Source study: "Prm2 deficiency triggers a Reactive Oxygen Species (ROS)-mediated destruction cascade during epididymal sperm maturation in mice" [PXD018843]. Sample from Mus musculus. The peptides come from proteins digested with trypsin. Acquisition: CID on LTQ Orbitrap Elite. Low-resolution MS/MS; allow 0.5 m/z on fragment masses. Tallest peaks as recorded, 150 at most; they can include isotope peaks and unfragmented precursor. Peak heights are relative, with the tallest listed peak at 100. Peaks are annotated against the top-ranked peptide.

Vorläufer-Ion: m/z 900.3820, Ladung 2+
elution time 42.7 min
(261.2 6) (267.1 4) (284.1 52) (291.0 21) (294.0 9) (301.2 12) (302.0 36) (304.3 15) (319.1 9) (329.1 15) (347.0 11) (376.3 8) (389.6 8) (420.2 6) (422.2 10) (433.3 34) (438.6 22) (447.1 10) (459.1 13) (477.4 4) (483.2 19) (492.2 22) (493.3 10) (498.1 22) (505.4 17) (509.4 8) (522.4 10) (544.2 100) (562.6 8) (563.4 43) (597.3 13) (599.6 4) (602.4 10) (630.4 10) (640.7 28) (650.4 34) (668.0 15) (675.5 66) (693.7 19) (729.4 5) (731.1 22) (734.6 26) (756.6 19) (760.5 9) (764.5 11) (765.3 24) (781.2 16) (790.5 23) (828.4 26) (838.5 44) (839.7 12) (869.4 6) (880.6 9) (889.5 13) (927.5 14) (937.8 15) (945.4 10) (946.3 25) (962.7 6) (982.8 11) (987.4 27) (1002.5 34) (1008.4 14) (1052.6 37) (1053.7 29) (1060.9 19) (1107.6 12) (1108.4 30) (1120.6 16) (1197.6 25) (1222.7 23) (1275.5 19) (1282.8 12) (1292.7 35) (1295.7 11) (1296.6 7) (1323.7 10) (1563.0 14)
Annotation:
  301.2 b3-H2O
  304.3 y2
  319.1 b3
  433.3 y3
  477.4 a4
  505.4 b4
  562.6 y4
  602.4 b5-NH3
  675.5 y5
  838.5 y6
  839.7 y6 iso1
  937.8 y7
  945.4 b8-NH3
  962.7 b8
  1052.6 y8
  1053.7 y8 iso1
  1107.6 b9-H2O
  1108.4 b9-NH3
  1295.7 y10
  1296.6 y10 iso1
First choice: M(ox)GNWNEDVYLEEER
P(correct): 0.99
Modified residues: oxidation on M1
Mass error: +1.5 ppm
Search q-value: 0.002
Protein match: Cilia- and flagella-associated protein 161 (Cfap161, Q6P8Y0)
Observed mass: 1798.749 Da